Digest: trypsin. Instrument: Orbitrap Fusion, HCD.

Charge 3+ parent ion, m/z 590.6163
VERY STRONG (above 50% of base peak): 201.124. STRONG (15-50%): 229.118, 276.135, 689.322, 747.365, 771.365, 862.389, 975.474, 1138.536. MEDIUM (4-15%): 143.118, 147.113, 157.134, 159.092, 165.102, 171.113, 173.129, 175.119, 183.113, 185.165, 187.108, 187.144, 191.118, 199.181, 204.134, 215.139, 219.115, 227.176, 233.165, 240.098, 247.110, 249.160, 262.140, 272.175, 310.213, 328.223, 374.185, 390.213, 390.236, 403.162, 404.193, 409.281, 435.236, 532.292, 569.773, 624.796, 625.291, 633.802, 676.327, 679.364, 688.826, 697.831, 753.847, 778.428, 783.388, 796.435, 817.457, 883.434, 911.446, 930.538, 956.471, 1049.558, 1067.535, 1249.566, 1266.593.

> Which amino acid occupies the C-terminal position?
Lysine, symbol K.

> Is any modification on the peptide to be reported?
No, nothing to report.

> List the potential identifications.
DLFQQYLDAGNDKDK
Posterior probability: 0.99

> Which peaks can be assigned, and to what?
147.11 is y1, 187.11 is y3-NH3^2+, 201.12 is a2, 229.12 is b2, 262.14 is y2, 276.14 is FQ internal, 374.19 is y7^2+, 390.24 is y3, 404.19 is FQQ internal, 569.77 is y10^2+, 624.80 is y11-H2O^2+, 625.29 is y11-NH3^2+, 633.80 is y11^2+, 676.33 is y6, 688.83 is y12-H2O^2+, 689.32 is y12-NH3^2+, 697.83 is y12^2+, 747.37 is y7, 771.37 is y13^2+, 862.39 is y8, 975.47 is y9, 1138.54 is y10, 1249.57 is y11-NH3, 1266.59 is y11

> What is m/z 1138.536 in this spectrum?
The signal at m/z 1138.536 corresponds to y10, namely the last 10 residues (YLDAGNDKDK), charge 1+.

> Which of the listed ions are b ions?
b2.

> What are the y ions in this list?
y1, y2, y3, y6, y7, y8, y9, y10, y11, y12 and y13.